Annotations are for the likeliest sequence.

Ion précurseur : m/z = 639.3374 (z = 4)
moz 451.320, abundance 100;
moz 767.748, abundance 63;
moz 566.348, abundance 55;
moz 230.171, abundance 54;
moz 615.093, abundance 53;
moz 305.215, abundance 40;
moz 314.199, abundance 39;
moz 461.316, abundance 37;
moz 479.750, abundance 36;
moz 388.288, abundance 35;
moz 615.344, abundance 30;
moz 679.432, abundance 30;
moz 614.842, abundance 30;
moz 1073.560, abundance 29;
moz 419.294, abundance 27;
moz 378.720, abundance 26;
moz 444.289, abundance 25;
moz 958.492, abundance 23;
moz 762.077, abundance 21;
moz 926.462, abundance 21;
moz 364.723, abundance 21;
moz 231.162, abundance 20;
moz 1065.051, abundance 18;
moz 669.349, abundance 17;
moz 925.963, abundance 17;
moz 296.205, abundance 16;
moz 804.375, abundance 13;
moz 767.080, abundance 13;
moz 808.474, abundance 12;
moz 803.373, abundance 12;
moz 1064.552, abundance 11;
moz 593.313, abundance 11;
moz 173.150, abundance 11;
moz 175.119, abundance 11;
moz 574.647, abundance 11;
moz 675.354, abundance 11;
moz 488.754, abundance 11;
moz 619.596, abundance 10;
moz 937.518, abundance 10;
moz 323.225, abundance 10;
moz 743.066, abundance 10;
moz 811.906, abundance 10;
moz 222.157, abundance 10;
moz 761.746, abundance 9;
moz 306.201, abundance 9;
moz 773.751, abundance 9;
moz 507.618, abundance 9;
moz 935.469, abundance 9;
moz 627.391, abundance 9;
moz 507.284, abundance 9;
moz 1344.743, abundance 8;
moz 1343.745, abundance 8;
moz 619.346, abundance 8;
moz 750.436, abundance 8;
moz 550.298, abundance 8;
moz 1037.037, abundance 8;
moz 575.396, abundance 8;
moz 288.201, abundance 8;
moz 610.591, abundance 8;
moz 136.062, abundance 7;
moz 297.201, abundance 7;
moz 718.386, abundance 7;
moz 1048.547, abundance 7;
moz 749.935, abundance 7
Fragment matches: y1 +K[TMTpro] 451.32 | y2 +D 566.35 | y3 +L 679.43 | y4 +E 808.47 | y5 +E 937.52 | y7²⁺ +K[TMTpro]E 749.94 | b1 +[TMTpro]-R 461.32 | b1²⁺ 231.16 | y6-H2O 1048.55 | b3-H3PO4 627.39 | b3-H3PO4²⁺ 314.20 | b4-H3PO4²⁺ 378.72 | b6-H3PO4 958.49 | b6-H3PO4²⁺ 479.75 | precursor-H3PO4⁴⁺ 614.84 | cleaved tag 305.22 | precursor-H3PO4⁴⁺ M+1 615.09 | precursor-H3PO4⁴⁺ M+2 615.34 | y7²⁺ M+1 750.44
Best hit: [TMTpro]-RPS[Phospho]ESDK[TMTpro]EEELDK[TMTpro], 99%
Elemental formula: C87[13C]21H180N21[15N]6O40P
Calculated mass: 2553.3145 Da
Intensity explained: 46%
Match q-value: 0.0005
Residues whose order the peaks leave open: P2-D6, K7-E8

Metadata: The sample analysed here came from Mus musculus. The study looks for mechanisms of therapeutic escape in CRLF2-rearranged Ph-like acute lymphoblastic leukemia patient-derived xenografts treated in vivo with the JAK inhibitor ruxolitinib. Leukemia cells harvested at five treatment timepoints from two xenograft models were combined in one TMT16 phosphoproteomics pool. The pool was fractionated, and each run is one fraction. Sample details: run type: fraction series; material: leukemia cells from xenograft; health: CRLF2-rearranged Ph-like B-cell acute lymphoblastic leukemia; treatment: ruxolitinib in vivo; extract: TiO2 phosphopeptide enrichment; mixed channels: ruxolitinib 0, 3, 7, 28, 56 days in two xenograft models; fraction: 4. Enzyme: trypsin. Setup: Q Exactive HF, HCD.